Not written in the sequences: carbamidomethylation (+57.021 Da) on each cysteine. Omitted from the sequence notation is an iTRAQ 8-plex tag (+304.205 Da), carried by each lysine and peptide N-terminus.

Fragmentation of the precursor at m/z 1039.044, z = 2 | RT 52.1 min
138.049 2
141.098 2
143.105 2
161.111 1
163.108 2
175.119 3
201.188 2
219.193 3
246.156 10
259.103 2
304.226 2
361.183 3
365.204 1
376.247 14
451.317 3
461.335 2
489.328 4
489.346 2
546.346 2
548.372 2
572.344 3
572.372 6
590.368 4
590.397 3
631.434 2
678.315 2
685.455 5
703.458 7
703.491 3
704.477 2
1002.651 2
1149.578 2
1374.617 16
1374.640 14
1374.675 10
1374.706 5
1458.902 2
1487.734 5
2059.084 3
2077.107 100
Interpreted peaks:
175.119 → y1
246.156 → y2
361.183 → y3
376.247 → b1
461.335 → a2
489.328 → b2
572.372 → b3-H2O
590.368 → b3
678.315 → y5
685.455 → b4-H2O
703.458 → b4
1374.640 → y11
1487.734 → y12
2077.107 → precursor
Plausible peptides:
  ALTIPELTQQMWDAR | 0.99
PTMs: only the fixed ones | Monoisotopic mass: 2076.0981 Da | Explained intensity: 70% | Backbone bonds with an ion: 8 of 14 | Order not shown by the fragments: P5-Q10, M11-W12

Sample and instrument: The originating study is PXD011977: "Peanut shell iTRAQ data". The sample originates from Arachis hypogaea. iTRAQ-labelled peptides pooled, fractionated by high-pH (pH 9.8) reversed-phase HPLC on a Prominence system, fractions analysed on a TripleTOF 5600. The sample: run type: fraction series; material: shell; extract: high-pH reversed-phase peptide fraction; itraq channels: mixed treatment conditions. The protein sample was treated with trypsin for digestion. Note that the instrument was TripleTOF 5600.